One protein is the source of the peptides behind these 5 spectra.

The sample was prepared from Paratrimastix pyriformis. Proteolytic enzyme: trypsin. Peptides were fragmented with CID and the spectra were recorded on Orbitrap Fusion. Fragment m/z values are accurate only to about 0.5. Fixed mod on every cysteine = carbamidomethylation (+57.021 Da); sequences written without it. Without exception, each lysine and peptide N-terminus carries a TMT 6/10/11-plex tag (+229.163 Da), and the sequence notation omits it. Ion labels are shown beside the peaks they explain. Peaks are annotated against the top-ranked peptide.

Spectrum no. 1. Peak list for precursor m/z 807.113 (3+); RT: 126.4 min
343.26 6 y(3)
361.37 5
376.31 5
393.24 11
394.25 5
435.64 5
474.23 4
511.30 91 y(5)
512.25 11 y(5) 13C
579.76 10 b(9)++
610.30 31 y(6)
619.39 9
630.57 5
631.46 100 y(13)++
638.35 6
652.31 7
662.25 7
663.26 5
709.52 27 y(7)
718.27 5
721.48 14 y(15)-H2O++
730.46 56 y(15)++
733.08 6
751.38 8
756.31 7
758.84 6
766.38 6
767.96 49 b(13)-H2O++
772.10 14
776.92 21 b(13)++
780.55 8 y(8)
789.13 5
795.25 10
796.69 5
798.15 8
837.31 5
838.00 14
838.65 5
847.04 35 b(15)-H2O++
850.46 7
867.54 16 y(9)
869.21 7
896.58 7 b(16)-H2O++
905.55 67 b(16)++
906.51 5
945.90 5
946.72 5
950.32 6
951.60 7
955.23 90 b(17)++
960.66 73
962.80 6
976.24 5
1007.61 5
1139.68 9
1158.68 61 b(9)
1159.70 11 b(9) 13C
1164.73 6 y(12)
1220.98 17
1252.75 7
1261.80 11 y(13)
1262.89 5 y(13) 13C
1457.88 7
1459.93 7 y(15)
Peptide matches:
- GLTEGCLPTPPTVSAVVPAPAR: 99%

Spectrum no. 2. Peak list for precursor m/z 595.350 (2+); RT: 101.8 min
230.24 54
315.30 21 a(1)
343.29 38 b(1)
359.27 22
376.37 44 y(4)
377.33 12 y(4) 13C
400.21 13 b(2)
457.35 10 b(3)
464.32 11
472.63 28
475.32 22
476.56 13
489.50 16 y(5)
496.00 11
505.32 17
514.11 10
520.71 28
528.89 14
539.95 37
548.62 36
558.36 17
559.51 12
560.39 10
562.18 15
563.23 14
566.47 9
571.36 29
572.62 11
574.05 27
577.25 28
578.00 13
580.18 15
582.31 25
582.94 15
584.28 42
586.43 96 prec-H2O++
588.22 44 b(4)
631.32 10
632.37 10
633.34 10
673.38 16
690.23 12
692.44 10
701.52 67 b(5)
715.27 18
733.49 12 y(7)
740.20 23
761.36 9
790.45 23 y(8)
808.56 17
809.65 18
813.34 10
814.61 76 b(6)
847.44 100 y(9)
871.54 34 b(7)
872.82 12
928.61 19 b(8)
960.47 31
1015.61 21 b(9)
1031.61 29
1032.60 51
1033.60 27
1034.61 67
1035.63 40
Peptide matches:
- LGGMLLGGSR: 99%

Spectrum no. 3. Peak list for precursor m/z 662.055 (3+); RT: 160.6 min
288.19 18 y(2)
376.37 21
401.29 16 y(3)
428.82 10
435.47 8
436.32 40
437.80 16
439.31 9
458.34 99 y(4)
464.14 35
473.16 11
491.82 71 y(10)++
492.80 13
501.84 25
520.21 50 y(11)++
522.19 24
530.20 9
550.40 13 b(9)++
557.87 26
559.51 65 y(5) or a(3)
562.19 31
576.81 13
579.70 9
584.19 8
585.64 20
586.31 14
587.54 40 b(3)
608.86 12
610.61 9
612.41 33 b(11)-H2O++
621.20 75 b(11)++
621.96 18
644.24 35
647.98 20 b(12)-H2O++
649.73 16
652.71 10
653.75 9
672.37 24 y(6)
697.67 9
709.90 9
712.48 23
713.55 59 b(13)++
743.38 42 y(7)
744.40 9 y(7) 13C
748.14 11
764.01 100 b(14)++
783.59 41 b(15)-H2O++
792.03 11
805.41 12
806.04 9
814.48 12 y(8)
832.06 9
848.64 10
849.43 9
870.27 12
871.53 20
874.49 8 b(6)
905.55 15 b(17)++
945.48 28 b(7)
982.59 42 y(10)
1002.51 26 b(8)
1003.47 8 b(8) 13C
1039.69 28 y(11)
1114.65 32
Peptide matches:
- MLLADTAGPAAAITGLLR: 99%

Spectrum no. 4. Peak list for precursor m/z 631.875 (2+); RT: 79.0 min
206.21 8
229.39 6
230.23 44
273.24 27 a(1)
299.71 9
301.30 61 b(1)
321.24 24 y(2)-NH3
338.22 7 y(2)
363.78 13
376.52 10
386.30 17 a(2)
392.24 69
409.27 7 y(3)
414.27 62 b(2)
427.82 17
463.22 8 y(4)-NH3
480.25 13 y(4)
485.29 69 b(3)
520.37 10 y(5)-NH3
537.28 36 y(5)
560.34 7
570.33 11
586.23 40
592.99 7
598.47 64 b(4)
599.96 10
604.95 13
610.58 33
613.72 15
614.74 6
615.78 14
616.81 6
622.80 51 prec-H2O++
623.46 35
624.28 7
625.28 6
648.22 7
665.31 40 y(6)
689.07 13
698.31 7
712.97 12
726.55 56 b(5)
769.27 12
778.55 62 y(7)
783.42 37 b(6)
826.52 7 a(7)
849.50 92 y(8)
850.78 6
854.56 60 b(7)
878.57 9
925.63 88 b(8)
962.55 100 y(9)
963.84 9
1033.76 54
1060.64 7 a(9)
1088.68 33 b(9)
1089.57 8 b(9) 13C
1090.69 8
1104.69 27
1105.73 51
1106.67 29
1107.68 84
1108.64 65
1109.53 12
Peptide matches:
- ALALQGAAYR: 99%

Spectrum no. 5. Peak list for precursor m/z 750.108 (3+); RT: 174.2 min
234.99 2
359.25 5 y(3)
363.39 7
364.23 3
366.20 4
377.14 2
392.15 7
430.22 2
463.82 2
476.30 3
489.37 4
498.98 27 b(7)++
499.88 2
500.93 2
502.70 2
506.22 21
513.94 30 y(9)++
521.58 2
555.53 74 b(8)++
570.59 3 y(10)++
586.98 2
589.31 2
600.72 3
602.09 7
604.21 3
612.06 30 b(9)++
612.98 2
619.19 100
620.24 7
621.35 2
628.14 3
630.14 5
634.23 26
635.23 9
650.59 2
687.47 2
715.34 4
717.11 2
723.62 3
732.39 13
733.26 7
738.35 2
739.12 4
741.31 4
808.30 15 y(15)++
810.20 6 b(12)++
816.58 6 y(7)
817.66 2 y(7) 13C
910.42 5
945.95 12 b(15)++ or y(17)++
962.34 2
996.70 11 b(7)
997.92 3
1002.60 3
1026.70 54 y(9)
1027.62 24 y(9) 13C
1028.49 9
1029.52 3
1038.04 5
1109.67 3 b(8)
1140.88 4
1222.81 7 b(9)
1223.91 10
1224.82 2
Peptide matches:
- QYLPPPALLPLWEAALAR: 99%

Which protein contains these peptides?
Nucleolar 27S pre-rRNA processing Urb2/Npa2 C-terminal domain-containing protein (PAPYR_2978, A0ABQ8USQ2).